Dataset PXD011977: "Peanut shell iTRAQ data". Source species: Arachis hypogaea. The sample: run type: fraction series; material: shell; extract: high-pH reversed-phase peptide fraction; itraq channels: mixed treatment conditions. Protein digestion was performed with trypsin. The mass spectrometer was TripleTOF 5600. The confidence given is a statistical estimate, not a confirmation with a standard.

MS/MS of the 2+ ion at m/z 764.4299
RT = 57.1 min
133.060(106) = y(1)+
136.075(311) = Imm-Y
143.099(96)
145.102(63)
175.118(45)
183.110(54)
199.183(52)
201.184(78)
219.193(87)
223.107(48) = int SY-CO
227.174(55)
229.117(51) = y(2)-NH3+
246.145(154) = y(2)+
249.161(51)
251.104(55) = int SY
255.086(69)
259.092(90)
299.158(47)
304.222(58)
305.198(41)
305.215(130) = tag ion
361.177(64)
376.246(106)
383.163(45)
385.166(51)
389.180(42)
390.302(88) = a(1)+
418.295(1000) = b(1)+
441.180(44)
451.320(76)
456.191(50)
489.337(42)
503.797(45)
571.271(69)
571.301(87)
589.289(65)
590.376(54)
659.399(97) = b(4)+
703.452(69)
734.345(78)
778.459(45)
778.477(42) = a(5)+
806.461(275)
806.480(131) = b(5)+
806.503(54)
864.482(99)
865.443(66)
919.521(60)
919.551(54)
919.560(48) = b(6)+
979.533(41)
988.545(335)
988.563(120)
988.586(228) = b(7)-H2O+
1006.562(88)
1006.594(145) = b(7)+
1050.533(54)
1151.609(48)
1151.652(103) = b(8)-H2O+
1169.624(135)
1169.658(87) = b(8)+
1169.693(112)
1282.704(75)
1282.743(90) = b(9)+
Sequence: (+304.21)-IPSGFISYILN [99%]
Chemical formula: C66[13C]7H114N15[15N]O19
Calculated mass: 1526.8651 Da
Precursor mass error: -13.0 ppm
Matched intensity: 45%
Precursor neutral mass: 1526.845 Da